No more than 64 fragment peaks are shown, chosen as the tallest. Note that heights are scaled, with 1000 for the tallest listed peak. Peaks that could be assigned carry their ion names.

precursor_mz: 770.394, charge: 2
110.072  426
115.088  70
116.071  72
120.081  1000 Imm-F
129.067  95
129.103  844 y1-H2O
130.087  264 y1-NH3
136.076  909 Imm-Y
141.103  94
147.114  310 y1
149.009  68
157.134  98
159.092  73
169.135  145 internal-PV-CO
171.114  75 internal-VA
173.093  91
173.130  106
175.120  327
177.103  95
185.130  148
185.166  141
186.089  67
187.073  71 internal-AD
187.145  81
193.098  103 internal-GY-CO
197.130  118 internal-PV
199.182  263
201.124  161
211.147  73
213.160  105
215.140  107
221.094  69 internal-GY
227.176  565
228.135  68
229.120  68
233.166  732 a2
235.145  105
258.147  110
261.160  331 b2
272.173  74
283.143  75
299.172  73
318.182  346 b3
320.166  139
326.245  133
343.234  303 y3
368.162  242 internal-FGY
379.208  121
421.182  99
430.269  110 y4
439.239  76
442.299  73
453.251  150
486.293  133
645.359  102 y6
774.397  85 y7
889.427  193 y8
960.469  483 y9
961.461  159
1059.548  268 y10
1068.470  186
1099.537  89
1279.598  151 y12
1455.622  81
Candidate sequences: {"IFGYVADETNSPVK": "very high, 99%"}
PTMs: none; Monoisotopic mass: 1538.7617 Da; Bond coverage: 10 of 13; Protein's organism: Kuenenia stuttgartiensis; Precursor neutral mass: 1538.773 Da

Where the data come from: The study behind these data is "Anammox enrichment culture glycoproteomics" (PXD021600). The study covers Candidatus Kuenenia stuttgartensis and Candidatus Brocadia sapporoensis. Experimental condition: material: enrichment culture biomass. The digesting enzyme was trypsin. Mass spectrometer Q Exactive, fragmentation HCD.